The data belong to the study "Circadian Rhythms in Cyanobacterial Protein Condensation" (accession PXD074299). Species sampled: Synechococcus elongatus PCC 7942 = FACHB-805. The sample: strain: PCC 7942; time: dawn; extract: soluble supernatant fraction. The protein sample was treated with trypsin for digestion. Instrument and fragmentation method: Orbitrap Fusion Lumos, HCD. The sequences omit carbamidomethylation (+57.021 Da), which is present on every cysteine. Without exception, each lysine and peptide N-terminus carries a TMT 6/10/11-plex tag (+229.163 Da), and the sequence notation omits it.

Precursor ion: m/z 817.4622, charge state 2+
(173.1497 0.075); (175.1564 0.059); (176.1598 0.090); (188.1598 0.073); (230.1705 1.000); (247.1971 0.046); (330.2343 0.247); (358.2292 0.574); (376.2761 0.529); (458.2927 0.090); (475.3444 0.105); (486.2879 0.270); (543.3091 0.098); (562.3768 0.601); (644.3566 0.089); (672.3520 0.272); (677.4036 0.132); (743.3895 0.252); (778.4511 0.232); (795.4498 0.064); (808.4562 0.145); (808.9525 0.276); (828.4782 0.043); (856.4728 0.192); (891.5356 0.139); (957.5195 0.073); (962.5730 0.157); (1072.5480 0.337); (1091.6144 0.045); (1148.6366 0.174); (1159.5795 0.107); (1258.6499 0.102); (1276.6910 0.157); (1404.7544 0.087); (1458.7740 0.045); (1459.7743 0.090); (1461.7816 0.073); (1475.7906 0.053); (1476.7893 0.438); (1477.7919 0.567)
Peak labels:
- whole tag, 230.1705
- a1, 330.2343
- b1, 358.2292
- y1, 376.2761
- a2, 458.2927
- y2, 475.3444
- b2, 486.2879
- b3, 543.3091
- y3, 562.3768
- a4, 644.3566
- b4, 672.3520
- y4, 677.4036
- b5, 743.3895
- y5, 778.4511
- precursor-H2O 2+, 808.4562
- precursor-NH3 2+, 808.9525
- a6, 828.4782
- b6, 856.4728
- y6, 891.5356
- b7, 957.5195
- y7, 962.5730
- b8, 1072.5480
- y8, 1091.6144
- y9, 1148.6366
- b9, 1159.5795
- b10, 1258.6499
- y10, 1276.6910
Suggested sequence: QQGEALTDSVK 0.99
Modified residues: only the fixed ones | Monoisotopic mass: 1632.9088 Da | Mass error: +0.6 ppm | Bonds covered: 10 of 10 | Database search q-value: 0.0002 | Protein: Methionine--tRNA ligase (metG, Q31P47)